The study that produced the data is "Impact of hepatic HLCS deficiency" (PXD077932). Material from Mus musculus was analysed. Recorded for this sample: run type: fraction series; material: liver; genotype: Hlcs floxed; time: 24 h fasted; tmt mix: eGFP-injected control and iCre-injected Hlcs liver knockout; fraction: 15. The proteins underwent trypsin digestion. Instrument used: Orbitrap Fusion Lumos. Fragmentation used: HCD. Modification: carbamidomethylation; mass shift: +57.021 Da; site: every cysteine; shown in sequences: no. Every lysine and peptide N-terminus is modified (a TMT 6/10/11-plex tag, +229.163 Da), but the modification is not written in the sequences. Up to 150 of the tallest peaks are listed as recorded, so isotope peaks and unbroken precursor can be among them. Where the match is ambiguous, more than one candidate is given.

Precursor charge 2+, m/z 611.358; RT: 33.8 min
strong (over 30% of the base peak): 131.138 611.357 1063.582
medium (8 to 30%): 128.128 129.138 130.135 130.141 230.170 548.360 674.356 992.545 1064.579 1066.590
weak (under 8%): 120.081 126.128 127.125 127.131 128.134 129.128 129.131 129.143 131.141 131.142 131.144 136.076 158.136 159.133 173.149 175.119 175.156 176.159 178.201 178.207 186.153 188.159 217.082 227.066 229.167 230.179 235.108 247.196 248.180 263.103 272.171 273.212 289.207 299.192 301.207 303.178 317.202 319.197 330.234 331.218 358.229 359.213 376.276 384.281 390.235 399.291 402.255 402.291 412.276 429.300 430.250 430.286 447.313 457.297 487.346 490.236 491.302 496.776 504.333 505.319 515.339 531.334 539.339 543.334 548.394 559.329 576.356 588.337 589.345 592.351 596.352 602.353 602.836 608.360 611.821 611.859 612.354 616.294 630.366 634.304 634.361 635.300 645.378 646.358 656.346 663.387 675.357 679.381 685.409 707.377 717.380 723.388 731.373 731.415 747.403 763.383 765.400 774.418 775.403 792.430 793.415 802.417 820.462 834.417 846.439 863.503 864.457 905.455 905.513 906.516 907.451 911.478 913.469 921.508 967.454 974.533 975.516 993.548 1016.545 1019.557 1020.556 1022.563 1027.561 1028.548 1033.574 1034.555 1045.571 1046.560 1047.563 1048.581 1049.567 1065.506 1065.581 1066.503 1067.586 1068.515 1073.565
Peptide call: SLEATDK
Chance of being right: 99%
Formula: C47[13C]8H94N10[15N]2O18; Matched intensity: 59%; Bond coverage: 6 of 6; Precursor neutral mass: 1220.701 Da; Order not fixed by the main ion series: none
Peak labels:
| m/z | ion |
|---|---|
| 126.13 | tag reporter |
| 127.13 | tag reporter |
| 127.13 | tag reporter |
| 128.13 | tag reporter |
| 128.13 | tag reporter |
| 129.13 | tag reporter |
| 129.13 | tag reporter |
| 129.14 | tag reporter |
| 129.14 | tag reporter |
| 130.14 | tag reporter |
| 130.14 | tag reporter |
| 131.14 | tag reporter |
| 131.14 | tag reporter |
| 131.14 | tag reporter |
| 131.14 | tag reporter |
| 230.17 | tag ion |
| 289.21 | a1 |
| 317.20 | b1 |
| 376.28 | y1 |
| 402.29 | a2 |
| 412.28 | b2-H2O |
| 430.29 | b2 |
| 491.30 | y2 |
| 531.33 | a3 |
| 559.33 | b3 |
| 592.35 | y3 |
| 602.35 | p-H2O++ |
| 611.36 | p++ |
| 611.86 | p++ 13C |
| 630.37 | b4 |
| 645.38 | y4-H2O |
| 646.36 | y4-NH3 |
| 663.39 | y4 |
| 731.42 | b5 |
| 774.42 | y5-H2O |
| 775.40 | y5-NH3 |
| 792.43 | y5 |
| 846.44 | b6 |
| 905.51 | y6 |
| 906.52 | y6 13C |